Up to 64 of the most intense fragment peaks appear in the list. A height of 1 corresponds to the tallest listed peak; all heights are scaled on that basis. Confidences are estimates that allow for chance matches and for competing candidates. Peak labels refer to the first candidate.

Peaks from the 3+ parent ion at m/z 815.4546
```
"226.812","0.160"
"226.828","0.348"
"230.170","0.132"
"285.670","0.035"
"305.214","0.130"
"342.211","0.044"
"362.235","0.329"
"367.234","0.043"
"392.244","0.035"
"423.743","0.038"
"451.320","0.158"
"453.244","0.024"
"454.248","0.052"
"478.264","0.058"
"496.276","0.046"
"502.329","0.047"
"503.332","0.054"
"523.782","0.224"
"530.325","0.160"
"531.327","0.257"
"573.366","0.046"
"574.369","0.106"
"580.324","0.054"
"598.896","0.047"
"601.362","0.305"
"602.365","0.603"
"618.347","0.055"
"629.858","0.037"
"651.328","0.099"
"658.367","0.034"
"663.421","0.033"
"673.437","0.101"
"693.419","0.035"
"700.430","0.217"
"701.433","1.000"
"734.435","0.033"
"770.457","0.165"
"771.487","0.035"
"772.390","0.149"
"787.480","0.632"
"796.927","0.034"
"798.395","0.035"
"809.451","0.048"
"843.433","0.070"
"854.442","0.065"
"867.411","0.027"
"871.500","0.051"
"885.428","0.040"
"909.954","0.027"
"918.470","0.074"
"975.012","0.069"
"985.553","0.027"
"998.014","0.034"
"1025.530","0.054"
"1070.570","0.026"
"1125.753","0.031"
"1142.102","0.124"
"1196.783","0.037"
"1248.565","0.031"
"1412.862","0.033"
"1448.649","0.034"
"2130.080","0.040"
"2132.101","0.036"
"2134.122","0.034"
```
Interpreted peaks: y1 (451.320), y4 (1125.753), y5 (1196.783), y5(2+) (598.896), y6(2+) (663.421), y7 (1412.862), b1 (392.244), b4 (651.328), b5 (798.395), b6 (885.428), b9 (1248.565), b11 (1448.649), b6-H2O (867.411), precursor-H2O(3+) (809.451), intact tag (305.214)
Peptide call: (+304.21)-SSGDFSFSEAELK(+304.21)K(+304.21)
Confidence in the match: good, 90%
PTMs: a TMTpro tag on the N-terminus, a TMTpro tag on K13 and a TMTpro tag on K14
Calculated mass: 2443.3416 Da
Mass error: +0.1 ppm
Backbone bonds with an ion: 10 of 13
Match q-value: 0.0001
Neutral mass: 2443.342 Da

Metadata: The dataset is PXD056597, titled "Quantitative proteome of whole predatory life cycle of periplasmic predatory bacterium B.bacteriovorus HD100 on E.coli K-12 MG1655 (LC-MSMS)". The biological material was derived from Bdellovibrio bacteriovorus HD100. The sample: strain: HD100 and K-12 MG1655; material: cell pellet; genotype: wild type; medium: Ca/HEPES buffer. Proteins were subjected to digestion with trypsin. The mass spectrometer used for acquisition was Orbitrap Fusion Lumos.